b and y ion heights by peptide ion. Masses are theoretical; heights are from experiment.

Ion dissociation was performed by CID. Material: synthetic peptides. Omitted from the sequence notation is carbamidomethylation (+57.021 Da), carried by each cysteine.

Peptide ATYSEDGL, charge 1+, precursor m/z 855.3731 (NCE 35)
304.150 <7%> = y3
336.155 <5%> = b3
423.187 <12%> = b4
433.193 <9%> = y4
520.225 <42%> = y5
552.230 <23%> = b5
667.257 <100%> = b6
683.288 <49%> = y6
724.278 <36%> = b7
784.336 <5%> = y7

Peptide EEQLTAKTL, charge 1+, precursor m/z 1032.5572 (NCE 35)
361.245 <6%> = y3
387.151 <6%> = b3
432.282 <7%> = y4
500.235 <4%> = b4
533.329 <12%> = y5
601.283 <16%> = b5
646.413 <5%> = y6
672.320 <37%> = b6
774.472 <11%> = y7
800.415 <10%> = b7
901.463 <100%> = b8
903.515 <7%> = y8

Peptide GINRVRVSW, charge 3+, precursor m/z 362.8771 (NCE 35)
171.113 <6%> = b2
205.097 <9%> = y1
270.666 <1%> = b5²⁺
292.129 <2%> = y2
348.717 <9%> = b6²⁺
391.198 <1%> = y3
398.251 <8%> = b7²⁺
441.767 <39%> = b8²⁺
458.759 <100%> = y7²⁺
547.299 <2%> = y4

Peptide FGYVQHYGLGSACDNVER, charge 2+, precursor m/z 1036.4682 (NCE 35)
368.160 <8%> = b3
517.273 <31%> = y4
595.287 <3%> = b5
632.300 <5%> = y5
732.346 <28%> = b6
739.328 <15%> = y13²⁺
792.331 <10%> = y6
803.357 <5%> = y14²⁺
852.892 <13%> = y15²⁺
863.368 <13%> = y7
895.410 <64%> = b7
934.423 <10%> = y16²⁺
950.400 <10%> = y8
952.431 <21%> = b8
962.934 <8%> = y17²⁺
1007.421 <72%> = y9
1065.515 <41%> = b9
1120.505 <21%> = y10
1122.537 <10%> = b10
1177.527 <100%> = y11
1209.569 <15%> = b11
1280.606 <5%> = b12
1340.590 <87%> = y12
1440.636 <5%> = b13
1477.649 <64%> = y13
1555.663 <38%> = b14
1605.707 <10%> = y14
1897.817 <10%> = b17